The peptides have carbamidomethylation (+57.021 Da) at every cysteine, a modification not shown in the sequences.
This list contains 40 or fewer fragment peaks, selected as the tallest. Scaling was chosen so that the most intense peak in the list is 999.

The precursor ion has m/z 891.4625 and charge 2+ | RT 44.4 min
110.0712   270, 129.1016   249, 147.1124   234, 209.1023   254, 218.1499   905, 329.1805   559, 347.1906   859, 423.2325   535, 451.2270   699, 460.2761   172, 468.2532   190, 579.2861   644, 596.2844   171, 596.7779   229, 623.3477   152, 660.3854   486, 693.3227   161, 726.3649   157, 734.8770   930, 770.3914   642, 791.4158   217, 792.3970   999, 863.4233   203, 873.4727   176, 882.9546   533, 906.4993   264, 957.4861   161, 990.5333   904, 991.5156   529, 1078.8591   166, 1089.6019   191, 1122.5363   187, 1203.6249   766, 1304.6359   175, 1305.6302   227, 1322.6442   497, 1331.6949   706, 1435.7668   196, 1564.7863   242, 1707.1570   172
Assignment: LEAHQNVAQMSLIEAK
Conf.: 99%
Modified residues: none
Molecular formula: C76H128N22O25S
Calculated mass: 1780.9142 Da
Share of listed intensity explained: 86%
Cleavages seen: 12 of 15
Protein's organism: Homo sapiens
Precursor neutral mass: 1780.910 Da
Peaks accounted for: 792.3970 [b7+], 734.8770 [y13++], 218.1499 [y2+], 990.5333 [y9+], 347.1906 [y3+], 1203.6249 [y11+], 1331.6949 [y12+], 451.2270 [b4+], 579.2861 [b5+], 770.3914 [y14++], 329.1805 [y3-H2O+], 423.2325 [a4+], 882.9546 [parent-NH3++], 1322.6442 [b12+], 660.3854 [y6+], 110.0712 [imm H], 209.1023 [internal AH], 129.1016 [y1-H2O+], 1564.7863 [b14+], 147.1124 [y1+], 596.7779 [b11-NH3++], 1305.6302 [b12-NH3+], 863.4233 [b8+], 1089.6019 [y10+], 1122.5363 [b10+], 1304.6359 [b12-H2O+], 460.2761 [y4+], 596.2844 [b11-H2O++], 693.3227 [b6+], 726.3649 [y13-NH3++]

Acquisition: The sample was sourced from Homo sapiens. Spectra were acquired by HCD fragmentation.